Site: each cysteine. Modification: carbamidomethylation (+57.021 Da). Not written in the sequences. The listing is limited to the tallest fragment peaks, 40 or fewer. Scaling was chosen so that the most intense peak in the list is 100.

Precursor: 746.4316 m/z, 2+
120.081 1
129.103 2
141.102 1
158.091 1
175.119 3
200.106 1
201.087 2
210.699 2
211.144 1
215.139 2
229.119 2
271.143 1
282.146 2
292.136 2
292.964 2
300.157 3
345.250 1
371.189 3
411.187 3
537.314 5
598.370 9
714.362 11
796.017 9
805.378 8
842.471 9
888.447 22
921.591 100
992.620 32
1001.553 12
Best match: EAVEAAPLLPAAALR (prob. 90%)
Intensity explained: 63%; Backbone bonds with an ion: 6 of 14; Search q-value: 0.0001; Protein: Peptidase S49 domain-containing protein (CHLRE_06g267700v5, A0A2K3DN59); Neutral mass: 1490.849 Da; Residues whose order the peaks leave open: E1-A2, E4-A5, P7-L9, P10-L14
Peaks accounted for: 158.09 [y1-NH3]; 175.12 [y1]; 201.09 [b2]; 211.14 [internal-PL]; 229.12 [internal-VE]; 282.15 [b3-H2O]; 300.16 [b3]; 411.19 [b4-H2O]; 598.37 [y6]; 921.59 [y9]; 992.62 [y10]

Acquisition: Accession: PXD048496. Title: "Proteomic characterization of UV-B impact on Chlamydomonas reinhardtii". Origin (species): Chlamydomonas reinhardtii. The digest was prepared with trypsin. MS instrument: Q Exactive HF.